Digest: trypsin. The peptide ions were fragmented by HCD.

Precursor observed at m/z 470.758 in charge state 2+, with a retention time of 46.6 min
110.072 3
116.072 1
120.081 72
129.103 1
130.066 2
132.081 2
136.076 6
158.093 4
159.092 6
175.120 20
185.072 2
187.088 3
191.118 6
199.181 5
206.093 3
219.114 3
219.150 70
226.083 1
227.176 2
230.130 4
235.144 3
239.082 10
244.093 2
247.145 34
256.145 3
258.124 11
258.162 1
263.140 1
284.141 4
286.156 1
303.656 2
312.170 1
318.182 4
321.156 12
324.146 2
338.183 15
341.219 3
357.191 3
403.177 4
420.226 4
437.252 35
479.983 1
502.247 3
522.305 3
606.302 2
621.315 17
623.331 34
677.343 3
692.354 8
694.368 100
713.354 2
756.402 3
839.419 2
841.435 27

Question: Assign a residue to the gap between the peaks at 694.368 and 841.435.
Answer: Observed 147.067, residue mass 147.068, matched to phenylalanine (F).

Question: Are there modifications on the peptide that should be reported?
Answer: No modification to report.

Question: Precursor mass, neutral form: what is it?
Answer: It is 939.501 Da, since (m/z − 1.00728) × 2 gives that value.

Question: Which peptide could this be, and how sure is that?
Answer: VFAWVYR, probability 99%

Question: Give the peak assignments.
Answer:
- 120.08: immonium F
- 136.08: immonium Y
- 158.09: y1-NH3
- 159.09: immonium W
- 175.12: y1
- 191.12: int(FA-CO)
- 219.11: int(FA)
- 219.15: a2
- 230.13: int(AW-CO)
- 235.14: int(VY-CO)
- 247.15: b2
- 258.12: int(AW)
- 258.16: int(WV-CO)
- 263.14: int(VY)
- 286.16: int(WV)
- 303.66: y4-NH3++
- 312.17: y4++
- 318.18: b3
- 321.16: y2-NH3
- 338.18: y2
- 357.19: int(AWV)
- 420.23: y3-NH3
- 437.25: y3
- 606.30: y4-NH3
- 623.33: y4
- 677.34: y5-NH3
- 694.37: y5
- 841.44: y6

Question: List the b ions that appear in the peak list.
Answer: b2 and b3.